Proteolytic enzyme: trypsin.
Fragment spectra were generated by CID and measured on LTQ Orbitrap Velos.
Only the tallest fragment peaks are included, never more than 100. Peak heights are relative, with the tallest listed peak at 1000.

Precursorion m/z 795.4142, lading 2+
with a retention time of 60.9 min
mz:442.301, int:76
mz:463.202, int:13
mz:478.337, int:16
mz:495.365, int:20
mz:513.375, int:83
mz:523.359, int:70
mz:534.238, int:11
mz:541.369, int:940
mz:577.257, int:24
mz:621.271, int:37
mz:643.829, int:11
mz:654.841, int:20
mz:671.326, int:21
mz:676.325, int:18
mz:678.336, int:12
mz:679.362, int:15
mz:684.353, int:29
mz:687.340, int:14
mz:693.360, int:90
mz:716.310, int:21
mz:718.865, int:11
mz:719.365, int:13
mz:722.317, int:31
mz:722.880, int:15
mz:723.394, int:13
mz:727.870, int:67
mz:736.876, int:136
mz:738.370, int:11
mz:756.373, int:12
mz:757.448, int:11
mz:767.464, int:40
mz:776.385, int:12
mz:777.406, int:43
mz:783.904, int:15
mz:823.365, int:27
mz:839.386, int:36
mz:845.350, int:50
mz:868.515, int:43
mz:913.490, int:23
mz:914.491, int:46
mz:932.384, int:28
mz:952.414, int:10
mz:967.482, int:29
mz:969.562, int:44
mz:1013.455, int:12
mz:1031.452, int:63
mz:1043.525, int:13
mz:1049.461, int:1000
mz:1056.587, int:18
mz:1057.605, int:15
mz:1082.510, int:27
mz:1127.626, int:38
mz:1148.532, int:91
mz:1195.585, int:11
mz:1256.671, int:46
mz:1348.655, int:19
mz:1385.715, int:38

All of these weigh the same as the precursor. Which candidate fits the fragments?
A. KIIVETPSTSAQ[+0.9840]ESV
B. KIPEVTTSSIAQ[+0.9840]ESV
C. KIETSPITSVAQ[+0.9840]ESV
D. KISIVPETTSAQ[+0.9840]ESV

D = KISIVPETTSAQ[+0.9840]ESV. How many b and y ions does each candidate match? 13 for A, 9 for B, 9 for C and 20 for D.

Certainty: near certain, 99%
Fragment matches: 1049.46 y10, 541.37 b5, 736.88 b14++, 1148.53 y11, 693.36 b13++, 513.38 a5, 442.30 b4, 523.36 b5-H2O, 727.87 b14-H2O++, 1031.45 y10-H2O, 1256.67 b12, 969.56 b9, 868.52 b8, 767.46 b7, 1127.63 b11, 1385.72 b13, 621.27 y6, 722.32 y7, 684.35 b13-H2O++, 823.37 y8, 1348.66 y13, 1056.59 b10, 463.20 y4, 534.24 y5, 952.41 y9